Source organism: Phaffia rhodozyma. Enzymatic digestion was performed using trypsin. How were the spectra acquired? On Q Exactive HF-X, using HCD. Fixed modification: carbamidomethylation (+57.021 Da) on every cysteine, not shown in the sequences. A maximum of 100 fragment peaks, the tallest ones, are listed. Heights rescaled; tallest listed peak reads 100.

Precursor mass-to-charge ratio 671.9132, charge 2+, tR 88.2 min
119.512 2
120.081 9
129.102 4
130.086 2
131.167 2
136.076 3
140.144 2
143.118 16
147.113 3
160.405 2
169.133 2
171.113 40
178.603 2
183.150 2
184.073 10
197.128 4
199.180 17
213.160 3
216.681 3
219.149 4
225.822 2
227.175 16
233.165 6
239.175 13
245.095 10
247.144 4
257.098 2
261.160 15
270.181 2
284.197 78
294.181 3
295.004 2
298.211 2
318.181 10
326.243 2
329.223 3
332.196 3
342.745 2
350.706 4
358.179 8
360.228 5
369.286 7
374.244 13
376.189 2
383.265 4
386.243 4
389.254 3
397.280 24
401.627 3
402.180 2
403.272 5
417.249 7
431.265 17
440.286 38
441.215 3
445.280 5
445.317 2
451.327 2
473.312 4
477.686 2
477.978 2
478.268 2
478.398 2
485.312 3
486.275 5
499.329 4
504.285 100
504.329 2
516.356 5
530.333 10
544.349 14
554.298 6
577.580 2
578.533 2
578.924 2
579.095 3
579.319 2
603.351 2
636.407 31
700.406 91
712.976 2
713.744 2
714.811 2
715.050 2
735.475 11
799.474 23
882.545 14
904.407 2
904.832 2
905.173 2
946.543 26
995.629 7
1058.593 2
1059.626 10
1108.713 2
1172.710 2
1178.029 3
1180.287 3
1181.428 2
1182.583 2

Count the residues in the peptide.
It contains 12 residues.

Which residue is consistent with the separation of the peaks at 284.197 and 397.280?
Gap 113.083: leucine or isoleucine (L/I), residue mass 113.084.

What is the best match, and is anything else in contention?
  AVIIFVPVPM(ox)LK (confidence 0.99)

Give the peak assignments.
147.113 (y1); 504.285 (y4); 603.351 (y5); 700.406 (y6); 350.706 (y6 2+); 799.474 (y7); 946.543 (y8); 1059.626 (y9); 1172.710 (y10); 171.113 (b2); 284.197 (b3); 397.280 (b4); 544.349 (b5); 129.102 (y1-H2O); 130.086 (y1-NH3); 440.286 (y4-CH4SO); 486.275 (y4-H2O); 636.407 (y6-CH4SO); 735.475 (y7-CH4SO); 882.545 (y8-CH4SO); 995.629 (y9-CH4SO); 1108.713 (y10-CH4SO); 143.118 (a2); 369.286 (a4); 516.356 (a5); 169.133 (int VP-CO); 197.128 (int VP); 199.180 (int II-CO); 213.160 (int VI); 219.149 (int FV-CO); 227.175 (int II); 233.165 (int IF-CO); 245.095 (int PM(ox)); 247.144 (int FV); 261.160 (int IF); 294.181 (int PVP); 326.243 (int VII); 358.179 (int PM(ox)L); 360.228 (int IFV); 374.244 (int IIF); 441.215 (int PVPM(ox)); 473.312 (int VIIF); 554.298 (int PVPM(ox)L); 120.081 (F immonium)

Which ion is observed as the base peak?
Identity of m/z 504.285: y4 - the last 4 residues (PMLK), charge 1+.